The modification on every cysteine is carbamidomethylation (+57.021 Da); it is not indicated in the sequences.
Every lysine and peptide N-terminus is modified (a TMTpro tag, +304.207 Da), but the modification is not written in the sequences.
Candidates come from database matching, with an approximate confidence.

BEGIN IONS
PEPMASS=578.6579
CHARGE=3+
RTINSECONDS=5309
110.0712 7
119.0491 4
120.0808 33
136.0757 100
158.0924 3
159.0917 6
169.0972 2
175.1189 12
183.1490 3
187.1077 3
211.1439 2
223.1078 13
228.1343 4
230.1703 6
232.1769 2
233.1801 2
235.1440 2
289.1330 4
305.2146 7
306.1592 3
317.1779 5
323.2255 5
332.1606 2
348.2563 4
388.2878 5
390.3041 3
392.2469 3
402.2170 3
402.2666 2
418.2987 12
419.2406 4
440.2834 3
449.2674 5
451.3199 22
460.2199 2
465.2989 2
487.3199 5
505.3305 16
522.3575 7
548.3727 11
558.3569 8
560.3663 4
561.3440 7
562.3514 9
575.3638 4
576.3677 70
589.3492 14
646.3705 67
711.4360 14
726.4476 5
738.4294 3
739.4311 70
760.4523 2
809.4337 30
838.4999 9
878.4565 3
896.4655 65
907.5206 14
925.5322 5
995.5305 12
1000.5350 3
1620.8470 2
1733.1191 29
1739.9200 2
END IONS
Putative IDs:
#1 LSAYVSYGGLLMR (near certain, 99%)
Precursor mass error: +0.7 ppm; Share of listed intensity explained: 72%; Protein: DNA-directed RNA polymerases I, II, and III subunit RPABC3 (Polr2h, A6JS83); Protein positions: 112-124; Taxon: Rattus norvegicus
Interpreted peaks: 175.1189 y1, 306.1592 y2, 419.2406 y3, 589.3492 y5, 646.3705 y6, 809.4337 y7, 896.4655 y8, 995.5305 y9, 418.2987 b1, 505.3305 b2, 576.3677 b3, 739.4311 b4, 838.4999 b5, 925.5322 b6, 158.0924 y1-NH3, 289.1330 y2-NH3, 402.2170 y3-NH3, 878.4565 y8-H2O, 487.3199 b2-H2O, 558.3569 b3-H2O, 907.5206 b6-H2O, 390.3041 a1, 548.3727 a3, 711.4360 a4, 169.0972 internal VS-H2O, 187.1077 internal VS, 228.1343 internal GGL, 136.0757 Imm-Y, 305.2146 whole tag

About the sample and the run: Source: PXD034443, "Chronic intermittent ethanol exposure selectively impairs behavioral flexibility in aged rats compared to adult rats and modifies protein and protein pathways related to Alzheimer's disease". Material from Rattus norvegicus was analysed. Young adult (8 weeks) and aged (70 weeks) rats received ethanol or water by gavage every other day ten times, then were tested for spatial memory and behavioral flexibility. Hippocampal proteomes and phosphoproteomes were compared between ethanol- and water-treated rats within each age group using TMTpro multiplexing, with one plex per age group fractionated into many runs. The sample: material: hippocampus; time: young adult (8 weeks old at start); tmt mix: ethanol gavage and water gavage rats; fraction: 21. The proteins had been digested by trypsin. The spectra were recorded on Q Exactive HF.